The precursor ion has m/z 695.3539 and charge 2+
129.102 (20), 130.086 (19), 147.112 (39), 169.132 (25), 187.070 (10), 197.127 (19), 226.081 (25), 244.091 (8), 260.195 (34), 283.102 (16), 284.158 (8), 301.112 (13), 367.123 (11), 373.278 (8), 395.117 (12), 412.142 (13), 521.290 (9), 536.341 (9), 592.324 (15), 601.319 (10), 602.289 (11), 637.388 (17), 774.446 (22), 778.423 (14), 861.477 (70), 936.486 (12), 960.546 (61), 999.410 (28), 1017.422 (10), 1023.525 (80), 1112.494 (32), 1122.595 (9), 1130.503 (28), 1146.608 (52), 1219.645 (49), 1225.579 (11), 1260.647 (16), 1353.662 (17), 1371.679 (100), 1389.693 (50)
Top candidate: ENGEVSHTYIIK
Chance of being right: 0.99
Calculated mass: 1388.6936 Da | Precursor mass error: -0.2 ppm | Share of listed intensity explained: 60% | Bonds covered: 11 of 11 | Order taken from the database: none
Annotation:
129.10 y1-H2O
130.09 y1-NH3
147.11 y1
187.07 int(GE)
226.08 b2-H2O
244.09 b2
260.20 y2
283.10 b3-H2O
301.11 b3
373.28 y3
412.14 b4-H2O
536.34 y4
637.39 y5
774.45 y6
861.48 y7
960.55 y8
999.41 b9-H2O
1017.42 b9
1112.49 b10-H2O
1130.50 b10
1146.61 y10
1225.58 b11-H2O
1260.65 y11
1389.69 p

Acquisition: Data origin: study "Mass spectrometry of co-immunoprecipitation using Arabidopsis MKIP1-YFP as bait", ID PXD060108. Source species: Arabidopsis thaliana. Recorded for this sample: strain: Col-0; extract: anti-YFP co-immunoprecipitate. Proteolytic enzyme: trypsin. Instrument used: Q Exactive. Fragment m/z values are singly charged equivalents where a charge could be assigned, and as recorded otherwise.